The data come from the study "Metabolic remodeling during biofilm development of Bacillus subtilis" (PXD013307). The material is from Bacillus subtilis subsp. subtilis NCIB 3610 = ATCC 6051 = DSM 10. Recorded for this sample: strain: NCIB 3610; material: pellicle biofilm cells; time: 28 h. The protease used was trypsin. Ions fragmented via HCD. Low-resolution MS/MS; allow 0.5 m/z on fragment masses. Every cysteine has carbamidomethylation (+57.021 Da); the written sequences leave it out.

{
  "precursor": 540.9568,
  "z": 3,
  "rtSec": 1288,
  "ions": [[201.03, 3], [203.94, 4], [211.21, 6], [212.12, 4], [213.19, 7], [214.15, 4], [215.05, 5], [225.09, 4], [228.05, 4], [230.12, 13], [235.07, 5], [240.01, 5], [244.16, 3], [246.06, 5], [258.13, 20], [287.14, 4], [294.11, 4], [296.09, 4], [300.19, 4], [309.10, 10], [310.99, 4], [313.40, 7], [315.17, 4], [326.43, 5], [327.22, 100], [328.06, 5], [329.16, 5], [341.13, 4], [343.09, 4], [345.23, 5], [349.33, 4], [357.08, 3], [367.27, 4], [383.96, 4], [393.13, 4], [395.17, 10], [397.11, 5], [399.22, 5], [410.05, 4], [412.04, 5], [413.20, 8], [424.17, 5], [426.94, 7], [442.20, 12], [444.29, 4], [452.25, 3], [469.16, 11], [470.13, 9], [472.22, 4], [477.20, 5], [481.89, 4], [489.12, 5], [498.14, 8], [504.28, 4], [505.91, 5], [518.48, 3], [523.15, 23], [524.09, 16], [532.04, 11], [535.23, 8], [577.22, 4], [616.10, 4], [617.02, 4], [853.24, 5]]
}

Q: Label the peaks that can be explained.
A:
444.29 → y(4)
258.13 → y(5)²⁺
213.19 → b(2)
535.23 → precursor-H2O³⁺

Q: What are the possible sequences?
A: LVIYHGDNGHATPVK
Estimated confidence: 0.99

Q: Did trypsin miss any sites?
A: Zero missed sites.

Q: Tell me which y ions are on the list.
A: y4 and y5.